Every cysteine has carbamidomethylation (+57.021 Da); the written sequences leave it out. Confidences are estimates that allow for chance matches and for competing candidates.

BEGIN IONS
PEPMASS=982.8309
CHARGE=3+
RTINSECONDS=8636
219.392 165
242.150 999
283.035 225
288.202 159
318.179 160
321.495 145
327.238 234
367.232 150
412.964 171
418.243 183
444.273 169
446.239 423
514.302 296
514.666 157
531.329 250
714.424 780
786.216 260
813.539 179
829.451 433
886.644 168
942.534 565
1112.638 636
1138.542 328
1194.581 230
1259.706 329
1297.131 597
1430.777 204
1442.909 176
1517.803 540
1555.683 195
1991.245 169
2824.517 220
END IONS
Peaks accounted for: b3 at 242.150, y6 at 714.424, y10 at 1112.638, y8 at 942.534, y14 at 1517.803, y7 at 829.451, y11 at 1259.706, y22(2+) at 1194.581, y13 at 1430.777, int LGF at 318.179, y2 at 288.202
Proposed peptide: LGALGFLSTGDEHMSGNFGLLDQVQALR (0.90)
Precursor mass error: +0.1 ppm; Matched intensity: 51%; Backbone bonds with an ion: 10 of 27; Residues whose order the peaks leave open: L1-A3, L4-F6, L7-M14, G16-N17, G19-L20, Q23-A26, L27-R28

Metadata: Sample source (organism): Sparus aurata. The proteins had been digested by trypsin. Measurements were performed with Q Exactive as the instrument.